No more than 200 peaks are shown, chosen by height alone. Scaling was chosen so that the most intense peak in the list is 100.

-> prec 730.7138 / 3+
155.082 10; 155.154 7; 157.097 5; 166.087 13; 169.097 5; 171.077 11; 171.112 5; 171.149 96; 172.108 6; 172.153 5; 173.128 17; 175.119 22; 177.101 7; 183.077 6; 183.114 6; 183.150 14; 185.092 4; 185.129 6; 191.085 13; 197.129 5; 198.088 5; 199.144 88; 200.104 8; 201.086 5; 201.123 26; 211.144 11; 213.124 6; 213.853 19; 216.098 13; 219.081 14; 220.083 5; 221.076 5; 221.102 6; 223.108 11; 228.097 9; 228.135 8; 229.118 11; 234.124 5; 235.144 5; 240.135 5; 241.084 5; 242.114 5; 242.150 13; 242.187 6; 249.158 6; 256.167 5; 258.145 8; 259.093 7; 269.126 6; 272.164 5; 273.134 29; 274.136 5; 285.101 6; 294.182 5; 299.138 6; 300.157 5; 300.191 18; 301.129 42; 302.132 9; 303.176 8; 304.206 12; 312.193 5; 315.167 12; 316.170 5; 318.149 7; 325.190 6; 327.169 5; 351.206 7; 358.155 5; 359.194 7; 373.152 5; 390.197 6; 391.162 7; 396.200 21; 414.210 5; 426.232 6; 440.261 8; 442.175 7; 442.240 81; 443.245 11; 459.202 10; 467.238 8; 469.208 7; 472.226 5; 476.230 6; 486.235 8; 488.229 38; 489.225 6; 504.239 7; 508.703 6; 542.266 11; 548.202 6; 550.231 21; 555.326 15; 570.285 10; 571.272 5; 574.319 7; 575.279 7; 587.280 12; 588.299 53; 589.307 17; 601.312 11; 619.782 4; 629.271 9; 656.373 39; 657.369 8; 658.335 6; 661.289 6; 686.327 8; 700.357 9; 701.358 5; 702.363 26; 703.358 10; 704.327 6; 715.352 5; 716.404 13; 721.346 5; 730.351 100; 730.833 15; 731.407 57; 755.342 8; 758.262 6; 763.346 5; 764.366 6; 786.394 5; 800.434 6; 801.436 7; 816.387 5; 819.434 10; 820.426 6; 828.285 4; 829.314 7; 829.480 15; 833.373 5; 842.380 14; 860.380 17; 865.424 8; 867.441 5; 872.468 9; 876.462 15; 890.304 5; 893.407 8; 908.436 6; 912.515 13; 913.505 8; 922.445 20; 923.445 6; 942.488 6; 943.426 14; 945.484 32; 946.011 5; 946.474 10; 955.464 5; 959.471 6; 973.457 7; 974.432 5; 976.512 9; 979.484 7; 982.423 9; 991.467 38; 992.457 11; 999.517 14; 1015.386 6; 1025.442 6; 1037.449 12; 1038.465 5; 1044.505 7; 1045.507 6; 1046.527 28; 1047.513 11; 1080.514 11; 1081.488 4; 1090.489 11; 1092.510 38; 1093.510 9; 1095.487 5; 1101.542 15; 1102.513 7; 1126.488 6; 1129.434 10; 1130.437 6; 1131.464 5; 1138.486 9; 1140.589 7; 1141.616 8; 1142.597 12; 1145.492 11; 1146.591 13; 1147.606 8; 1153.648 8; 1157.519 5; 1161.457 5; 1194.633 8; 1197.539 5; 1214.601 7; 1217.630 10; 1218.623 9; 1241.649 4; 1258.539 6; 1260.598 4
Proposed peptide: HYLQGSSSIAGLM[Oxidation]LKPTNEK (confidence 99%)
Molecular formula: C95H156N26O31S | Calculated monoisotopic mass: 2189.1151 Da | Intensity explained: 18% | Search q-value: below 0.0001 | Taxon: Callithrix jacchus | Precursor neutral mass: 2189.120 Da | Residues whose order the peaks leave open: H1-Y2, G5-S6, P16-T17, N18-K20
Fragment assignments: 258.145 is y2-H2O+ | 273.134 is a2+ | 274.136 is a2+ isotope | 301.129 is b2+ | 302.132 is b2+ isotope | 390.197 is y3+ | 396.200 is b3-H2O+ | 414.210 is b3+ | 542.266 is b4+ | 570.285 is y5-H2O+ | 571.272 is y5-NH3+ | 588.299 is y5+ | 589.307 is y5+ isotope | 686.327 is b6+ | 716.404 is y6+ | 755.342 is b7-H2O+ | 829.480 is y7+ | 842.380 is b8-H2O+ | 860.380 is b8+ | 912.515 is y8-CH4SO+ | 913.505 is y18-CH4SO++ | 945.484 is y18++ | 955.464 is b9-H2O+ | 959.471 is y8-NH3+ | 973.457 is b9+ | 976.512 is y8+ | 1044.505 is b10+ | 1045.507 is b10+ isotope | 1101.542 is b11+ | 1153.648 is y11-CH4SO+ | 1214.601 is b12+ | 1217.630 is y11+

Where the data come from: Organisms in this study: Callithrix jacchus and Mus musculus. The study tracks how the protein composition of the postsynaptic density changes during brain development in mice (2 to 12 weeks) and common marmosets (0 to 24 months) using label-free proteomics of purified postsynaptic density fractions. This dataset holds a single marmoset brain run, so it supports no within-dataset comparison. Sample conditions: health: normal; time: adult; extract: postsynaptic density fraction. Proteins were subjected to digestion with trypsin. MS instrument: Q Exactive HF-X | fragmentation: HCD.